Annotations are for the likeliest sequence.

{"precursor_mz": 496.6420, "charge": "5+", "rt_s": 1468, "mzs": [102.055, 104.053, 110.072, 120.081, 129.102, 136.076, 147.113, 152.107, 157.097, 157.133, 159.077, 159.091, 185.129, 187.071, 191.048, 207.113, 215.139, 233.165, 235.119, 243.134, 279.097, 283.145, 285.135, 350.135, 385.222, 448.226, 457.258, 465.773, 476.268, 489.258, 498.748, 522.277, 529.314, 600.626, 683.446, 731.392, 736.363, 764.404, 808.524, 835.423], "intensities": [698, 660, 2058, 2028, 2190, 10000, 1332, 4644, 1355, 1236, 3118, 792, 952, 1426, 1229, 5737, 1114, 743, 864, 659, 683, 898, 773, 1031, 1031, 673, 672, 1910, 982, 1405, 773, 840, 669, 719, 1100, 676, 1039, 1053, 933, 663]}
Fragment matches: 147.113 is y1 +K; 385.222 is y3 +HT; 522.277 is y4 +H; 764.404 is y6 +EI; 448.226 is y7++ +M; 498.748 is y8++ +T; 350.135 is b3 +AYD; 129.102 is y1-H2O; 207.113 is a2; 157.133 is internal AL-CO; 159.077 is internal DA-CO; 185.129 is internal AL; 187.071 is internal DA; 215.139 is internal LE-CO; 235.119 is internal PH; 243.134 is internal LE; 279.097 is internal YD; 285.135 is internal HF; 489.258 is internal IHHT; 102.055 is Imm-E; 104.053 is Imm-M; 110.072 is Imm-H; 120.081 is Imm-F; 136.076 is Imm-Y
Peptide call: AYDALEPHFDK(cr)QTMEIHHTK
Certainty: weak

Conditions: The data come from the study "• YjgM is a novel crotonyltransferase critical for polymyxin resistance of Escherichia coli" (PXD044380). The biological source of the sample is Escherichia coli. The study asks whether lysine crotonylation occurs in Escherichia coli and how the crotonyltransferase YjgM affects polymyxin resistance through crotonylation of PmrA. Crotonylated peptides were enriched from whole-cell protein digests and analysed by LC-MS/MS. Only one wild-type run is deposited here. Conditions of this sample: material: whole-cell protein; genotype: wild type; extract: crotonyl-lysine peptide enrichment. Enzyme used for proteolysis: trypsin. Mass spectrometer Q Exactive, fragmentation HCD.